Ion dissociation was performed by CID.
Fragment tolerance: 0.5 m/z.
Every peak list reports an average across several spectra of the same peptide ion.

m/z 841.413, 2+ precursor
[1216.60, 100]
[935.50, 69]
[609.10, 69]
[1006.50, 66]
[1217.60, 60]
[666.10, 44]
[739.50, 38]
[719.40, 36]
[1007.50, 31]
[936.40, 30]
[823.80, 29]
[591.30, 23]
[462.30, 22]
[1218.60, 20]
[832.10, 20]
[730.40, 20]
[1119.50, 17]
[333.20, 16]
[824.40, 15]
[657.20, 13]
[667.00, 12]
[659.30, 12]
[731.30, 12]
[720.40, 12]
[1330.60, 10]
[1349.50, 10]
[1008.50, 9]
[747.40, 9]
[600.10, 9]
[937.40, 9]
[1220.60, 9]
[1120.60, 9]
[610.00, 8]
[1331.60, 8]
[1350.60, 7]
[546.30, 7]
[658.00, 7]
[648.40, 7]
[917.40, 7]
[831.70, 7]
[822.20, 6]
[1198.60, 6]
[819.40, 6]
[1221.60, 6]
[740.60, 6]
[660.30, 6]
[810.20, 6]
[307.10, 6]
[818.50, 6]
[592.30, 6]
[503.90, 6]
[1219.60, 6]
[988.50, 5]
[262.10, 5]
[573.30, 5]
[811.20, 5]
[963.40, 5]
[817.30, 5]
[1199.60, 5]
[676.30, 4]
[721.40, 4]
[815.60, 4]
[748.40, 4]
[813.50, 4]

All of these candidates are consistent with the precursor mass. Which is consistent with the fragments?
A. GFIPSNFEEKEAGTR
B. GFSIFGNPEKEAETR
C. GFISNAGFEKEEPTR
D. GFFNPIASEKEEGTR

D, which is GFFNPIASEKEEGTR. Matched b and y ions per candidate: 3 for A, 2 for B, 2 for C and 19 for D.

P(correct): 99%
Annotation: 1216.60 = y11 | 935.50 = y8 | 609.10 = y11^2+ | 1006.50 = y9 | 1217.60 = y11 13C | 666.10 = y12^2+ | 739.50 = y13^2+ | 719.40 = y6 | 1007.50 = y9 13C | 936.40 = y8 13C | 591.30 = y5 | 462.30 = y4 | 730.40 = b7-NH3 | 1119.50 = y10 | 333.20 = y3 | 659.30 = b6-NH3 | 731.30 = b7-NH3 13C | 720.40 = y6 13C | 1330.60 = y12 | 747.40 = b7 | 1220.60 = b11 | 1120.60 = y10 13C | 546.30 = b5-NH3 | 648.40 = a6 | 917.40 = y8-H2O | 1198.60 = y11-H2O | 1221.60 = b11 13C | 660.30 = b6-NH3 13C | 592.30 = y5 13C | 503.90 = y9^2+ | 988.50 = y9-H2O | 573.30 = y5-H2O | 963.40 = b9 | 676.30 = b6 | 748.40 = b7 13C